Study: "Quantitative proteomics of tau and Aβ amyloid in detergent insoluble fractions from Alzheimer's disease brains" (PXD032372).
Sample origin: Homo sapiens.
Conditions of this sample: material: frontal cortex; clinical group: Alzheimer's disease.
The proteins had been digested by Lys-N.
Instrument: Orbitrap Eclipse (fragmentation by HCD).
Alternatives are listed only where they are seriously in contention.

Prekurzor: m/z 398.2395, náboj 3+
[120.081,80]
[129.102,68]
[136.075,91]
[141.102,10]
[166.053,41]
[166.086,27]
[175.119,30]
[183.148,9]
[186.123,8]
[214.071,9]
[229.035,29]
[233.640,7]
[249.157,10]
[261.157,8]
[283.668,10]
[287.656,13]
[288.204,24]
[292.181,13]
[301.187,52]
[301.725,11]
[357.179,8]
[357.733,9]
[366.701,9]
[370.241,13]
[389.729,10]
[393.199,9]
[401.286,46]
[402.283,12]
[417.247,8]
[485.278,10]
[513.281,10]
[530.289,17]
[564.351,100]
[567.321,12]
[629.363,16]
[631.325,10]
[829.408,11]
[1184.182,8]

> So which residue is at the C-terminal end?
R = arginine.

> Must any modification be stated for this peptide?
No reportable modification.

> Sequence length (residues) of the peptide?
It contains 10 residues.

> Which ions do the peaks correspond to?
ion	m/z
y1	175.12
y2	288.20
y3	401.29
y4	564.35
b2(2+)	129.10
b5	530.29
b6	629.36
KG internal	186.12
imm. Y	136.08

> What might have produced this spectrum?
KKGDTVYILR
Confidence: 99%
Other contenders: none in contention

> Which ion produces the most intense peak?
That's y4 at m/z 564.351, in other words the last 4 residues (YILR), charge 1+.

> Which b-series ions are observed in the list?
b2, b5 and b6.